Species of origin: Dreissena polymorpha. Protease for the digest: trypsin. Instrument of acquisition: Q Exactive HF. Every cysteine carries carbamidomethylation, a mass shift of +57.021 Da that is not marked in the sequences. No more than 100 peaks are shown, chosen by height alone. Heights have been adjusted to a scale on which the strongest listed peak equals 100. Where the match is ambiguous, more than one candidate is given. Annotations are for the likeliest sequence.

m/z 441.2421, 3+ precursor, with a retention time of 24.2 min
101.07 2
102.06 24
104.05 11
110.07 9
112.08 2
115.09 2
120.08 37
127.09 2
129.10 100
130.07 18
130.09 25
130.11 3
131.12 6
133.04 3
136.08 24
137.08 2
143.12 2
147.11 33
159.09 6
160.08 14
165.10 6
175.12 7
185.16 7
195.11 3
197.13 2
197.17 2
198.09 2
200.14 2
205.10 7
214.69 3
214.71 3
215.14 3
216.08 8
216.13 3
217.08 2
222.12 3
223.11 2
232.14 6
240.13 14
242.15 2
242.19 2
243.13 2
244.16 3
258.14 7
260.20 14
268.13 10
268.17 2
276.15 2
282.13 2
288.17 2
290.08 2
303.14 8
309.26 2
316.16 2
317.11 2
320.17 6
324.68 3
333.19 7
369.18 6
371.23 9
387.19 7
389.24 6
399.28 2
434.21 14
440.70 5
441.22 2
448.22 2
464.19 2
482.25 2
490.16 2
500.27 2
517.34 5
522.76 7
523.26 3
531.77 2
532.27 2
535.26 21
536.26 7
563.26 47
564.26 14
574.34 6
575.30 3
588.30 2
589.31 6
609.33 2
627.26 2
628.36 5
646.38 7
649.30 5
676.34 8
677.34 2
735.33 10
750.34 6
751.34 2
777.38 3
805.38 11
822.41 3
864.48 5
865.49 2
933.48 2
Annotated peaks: 102.06 = Imm-E, 129.10 = y1-H2O, 130.09 = y1-NH3, 130.11 = y1-H2O iso1, 136.08 = Imm-Y, 137.08 = Imm-Y iso1, 147.11 = y1, 242.19 = y2-H2O, 260.20 = y2, 282.13 = b4²⁺, 303.14 = b2-NH3, 320.17 = b2, 369.18 = internal EKE-H2O, 371.23 = y3-H2O, 387.19 = internal EKE, 389.24 = y3, 434.21 = b3, 500.27 = internal EIEK, 517.34 = y4, 522.76 = b8-H2O²⁺, 523.26 = b8-H2O²⁺ iso1, 531.77 = b8²⁺, 535.26 = a4, 536.26 = a4 iso1, 563.26 = b4, 564.26 = b4 iso1, 588.30 = b9²⁺, 628.36 = y5-H2O, 646.38 = y5, 676.34 = b5, 677.34 = b5 iso1, 805.38 = b6, 933.48 = b7
First choice: YRNEIEKELK
Probability correct: 0.99
Mods: none
Chemical formula: C58H96N16O19
Calculated monoisotopic mass: 1320.7038 Da
Error: +0.5 ppm
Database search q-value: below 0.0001
Protein's organism: Dreissena polymorpha
Precursor neutral mass: 1320.704 Da